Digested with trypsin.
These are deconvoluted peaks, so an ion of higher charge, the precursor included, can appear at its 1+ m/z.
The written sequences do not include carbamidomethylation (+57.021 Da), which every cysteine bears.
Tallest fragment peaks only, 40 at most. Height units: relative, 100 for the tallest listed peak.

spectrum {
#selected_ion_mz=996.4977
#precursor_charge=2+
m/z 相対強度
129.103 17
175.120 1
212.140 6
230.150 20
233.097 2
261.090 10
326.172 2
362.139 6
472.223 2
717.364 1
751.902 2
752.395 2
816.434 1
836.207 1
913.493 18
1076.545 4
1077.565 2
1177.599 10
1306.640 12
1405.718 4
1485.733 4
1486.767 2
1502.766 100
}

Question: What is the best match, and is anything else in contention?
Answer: METKPVETYPVHEYLR (99%)

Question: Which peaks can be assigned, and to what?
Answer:
175.120 y1
717.364 y5
816.434 y6
913.493 y7
1076.545 y8
1177.599 y9
1306.640 y10
1405.718 y11
1502.766 y12
261.090 b2
362.139 b3
1485.733 y12-NH3
472.223 b4-H2O
233.097 a2
212.140 internal TK-H2O
230.150 internal TK
326.172 internal PVE

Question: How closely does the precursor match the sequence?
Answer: Compared with the calculated m/z (996.4984), the error amounts to -0.7 ppm.

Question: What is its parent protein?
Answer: Serine/threonine-protein phosphatase 2A 55 kDa regulatory subunit B (LOC118270223, A0A9R0DVN8, Spodoptera frugiperda), residues 360 to 375; number of other genes with the same peptide: 2.

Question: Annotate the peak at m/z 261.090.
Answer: The ion b2 gives the peak at m/z 261.090; it corresponds to the first 2 residues (ME), charge 1+.